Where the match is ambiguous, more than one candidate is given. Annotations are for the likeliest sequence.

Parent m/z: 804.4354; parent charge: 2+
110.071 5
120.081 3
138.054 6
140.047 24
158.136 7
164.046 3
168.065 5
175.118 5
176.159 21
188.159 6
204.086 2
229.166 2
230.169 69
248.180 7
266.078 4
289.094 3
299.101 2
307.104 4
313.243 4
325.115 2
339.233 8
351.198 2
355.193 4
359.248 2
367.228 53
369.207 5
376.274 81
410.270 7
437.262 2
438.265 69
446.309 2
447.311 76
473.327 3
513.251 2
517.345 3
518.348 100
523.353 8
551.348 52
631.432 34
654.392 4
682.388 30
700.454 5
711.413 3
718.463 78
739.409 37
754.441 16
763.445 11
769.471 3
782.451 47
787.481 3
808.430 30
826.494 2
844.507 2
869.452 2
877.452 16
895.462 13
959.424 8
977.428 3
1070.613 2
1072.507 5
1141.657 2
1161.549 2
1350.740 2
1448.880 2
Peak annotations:
376.27  y1
447.31  y2
518.35  y3
631.43  y4
718.46  y5
869.45  y6
367.23  b1
438.27  b2
551.35  b3
682.39  b4
739.41  b5
977.43  b7
1161.55  b9
359.25  y1-NH3
700.45  y5-H2O
959.42  b7-H2O
1072.51  b8-H2O
339.23  a1
410.27  a2
523.35  a3
654.39  a4
711.41  a5
110.07  imm(H)
230.17  whole tag
Peptide candidates:
#1 [TMT6plex]-HALMGC[Trioxidation]SIAAK[TMT6plex] - good
Precursor error: -0.9 ppm | Backbone bonds with an ion: 10 of 10 | Taxon: Nematostella vectensis | Measured neutral mass: 1606.856 Da | Stretches of unproven order: none

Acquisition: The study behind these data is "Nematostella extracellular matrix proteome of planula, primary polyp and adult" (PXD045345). The sample was sourced from Nematostella vectensis. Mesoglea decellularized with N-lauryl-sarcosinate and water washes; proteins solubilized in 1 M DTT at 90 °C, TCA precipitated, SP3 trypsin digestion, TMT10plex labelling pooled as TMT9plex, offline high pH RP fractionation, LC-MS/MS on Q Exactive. Experimental condition: material: decellularized mesoglea (extracellular matrix). Cleaved with trypsin. Acquisition instrument: Q Exactive.